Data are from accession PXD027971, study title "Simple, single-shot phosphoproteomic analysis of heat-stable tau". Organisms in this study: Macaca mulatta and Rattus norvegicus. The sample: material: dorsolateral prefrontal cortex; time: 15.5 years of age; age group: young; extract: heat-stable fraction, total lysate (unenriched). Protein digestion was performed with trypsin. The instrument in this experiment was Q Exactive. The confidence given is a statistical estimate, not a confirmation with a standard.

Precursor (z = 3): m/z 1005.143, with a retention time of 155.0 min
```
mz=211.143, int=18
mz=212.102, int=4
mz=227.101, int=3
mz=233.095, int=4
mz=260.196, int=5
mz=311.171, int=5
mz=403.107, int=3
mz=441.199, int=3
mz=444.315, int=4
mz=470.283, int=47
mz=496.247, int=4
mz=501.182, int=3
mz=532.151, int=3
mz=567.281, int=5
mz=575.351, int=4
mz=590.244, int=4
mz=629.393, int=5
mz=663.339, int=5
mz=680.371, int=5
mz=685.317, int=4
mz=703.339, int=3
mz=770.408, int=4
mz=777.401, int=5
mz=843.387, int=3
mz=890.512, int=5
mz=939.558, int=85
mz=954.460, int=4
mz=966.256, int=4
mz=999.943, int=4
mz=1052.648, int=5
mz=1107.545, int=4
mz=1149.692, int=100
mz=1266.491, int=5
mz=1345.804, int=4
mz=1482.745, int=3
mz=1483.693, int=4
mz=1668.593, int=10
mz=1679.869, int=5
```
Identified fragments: int PL (211.143) | int PN (212.102) | b2 (233.095) | y2 (260.196) | int PNV (311.171) | int GDDD (403.107) | y4 (444.315) | y9++ (470.283) | int PNVNA (496.247) | y11++ (575.351) | b5 (590.244) | y6 (629.393) | b6-H2O (685.317) | b6 (703.339) | b8-CH4SO (843.387) | y9 (939.558) | y10 (1052.648) | y11 (1149.692) | b11 (1266.491) | y13 (1345.804) | b15 (1668.593)
Hits: {"TMLEDLGM(ox)DDEGDDDPVPLPNVNAAILK": "90%"}
Monoisotopic mass: 3012.3944 Da; Share of listed intensity explained: 83%; Bonds covered: 11 of 27; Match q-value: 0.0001; Order not fixed by the main ion series: T1-M2, L3-D5, G7-E11, G12-D15, P16-V17, P20-V22, N23-A24, A25-I26, L27-K28